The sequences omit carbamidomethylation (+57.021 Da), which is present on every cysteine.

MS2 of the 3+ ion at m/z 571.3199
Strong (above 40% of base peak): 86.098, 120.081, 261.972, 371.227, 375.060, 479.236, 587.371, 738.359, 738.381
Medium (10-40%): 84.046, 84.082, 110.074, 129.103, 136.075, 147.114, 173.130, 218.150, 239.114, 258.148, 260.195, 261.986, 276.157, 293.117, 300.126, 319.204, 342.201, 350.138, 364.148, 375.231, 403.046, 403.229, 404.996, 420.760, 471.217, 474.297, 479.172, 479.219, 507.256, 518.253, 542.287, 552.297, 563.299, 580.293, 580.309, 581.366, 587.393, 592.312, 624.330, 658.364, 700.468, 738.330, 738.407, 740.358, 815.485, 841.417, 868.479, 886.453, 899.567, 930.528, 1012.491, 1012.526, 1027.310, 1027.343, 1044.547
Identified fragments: {"immonium L/I": 86.098, "b3": 371.227, "y5": 587.371, "y1-H2O": 129.103, "y2-H2O": 258.148, "y4": 474.297, "b9": 1012.491, "y3": 375.231, "y2": 276.157, "b5": 581.366, "y6": 700.468, "immonium E-H2O": 84.046, "immonium K-NH3": 84.082, "y7": 815.485, "b10++": 563.299, "y9": 1044.547, "y1": 147.114, "y8": 930.528}
Rank 1: KLEPISNDDLLVVEK 99%
Modified residues: none
Theoretical neutral mass: 1710.9404 Da
Precursor mass error: -1.5 ppm
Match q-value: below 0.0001
Observed mass: 1710.938 Da
Order not shown by the fragments: K1-E3, P4-I5

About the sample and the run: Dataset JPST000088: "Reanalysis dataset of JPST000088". The sample was prepared from Homo sapiens. Raw data were re-searched with three search engines and a combined score under target-decoy FDR control. Runs are repeated analyses of the same fibroblast line, with no experimental groups. Proteins were digested with trypsin. Recorded on TripleTOF 5600.